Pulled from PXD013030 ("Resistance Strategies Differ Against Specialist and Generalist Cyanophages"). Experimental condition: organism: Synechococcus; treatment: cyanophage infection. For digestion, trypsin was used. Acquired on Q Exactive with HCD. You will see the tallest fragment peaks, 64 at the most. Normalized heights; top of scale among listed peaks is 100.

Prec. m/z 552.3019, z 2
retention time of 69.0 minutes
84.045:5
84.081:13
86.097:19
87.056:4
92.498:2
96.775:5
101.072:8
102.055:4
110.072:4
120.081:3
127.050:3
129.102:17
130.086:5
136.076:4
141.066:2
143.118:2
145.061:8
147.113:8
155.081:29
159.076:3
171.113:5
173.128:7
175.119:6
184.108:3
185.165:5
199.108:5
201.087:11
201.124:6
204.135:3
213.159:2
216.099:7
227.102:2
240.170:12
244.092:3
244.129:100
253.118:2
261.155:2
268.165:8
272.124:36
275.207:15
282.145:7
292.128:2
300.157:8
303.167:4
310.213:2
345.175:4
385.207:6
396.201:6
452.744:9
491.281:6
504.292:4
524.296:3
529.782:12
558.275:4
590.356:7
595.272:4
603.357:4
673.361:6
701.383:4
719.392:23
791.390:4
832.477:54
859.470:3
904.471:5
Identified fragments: [(147.113, "y1 +K"), (275.207, "y2 +K"), (491.281, "y4 +TD"), (590.356, "y5 +V"), (719.392, "y6 +E"), (832.477, "y7 +I"), (272.124, "b2 +[Carbamidomethyl]-DV"), (385.207, "b3 +I"), (129.102, "y1-H2O"), (130.086, "y1-NH3"), (701.383, "y6-H2O"), (145.061, "a1"), (244.129, "a2"), (173.128, "internal-VT-CO"), (185.165, "internal-VI-CO"), (201.124, "internal-VT"), (213.159, "internal-VI"), (345.175, "internal-TDK"), (84.045, "E-H2O immonium"), (84.081, "K-NH3 immonium"), (86.097, "L/I immonium"), (102.055, "E immonium")]
Putative peptide: [Carbamidomethyl]-DVIEVTDKK (0.55) / D[Carbamidomethyl]VIEVTDKK (0.15) / other (0.30)
These differ only in where the modification sits.
Observed mass: 1102.589 Da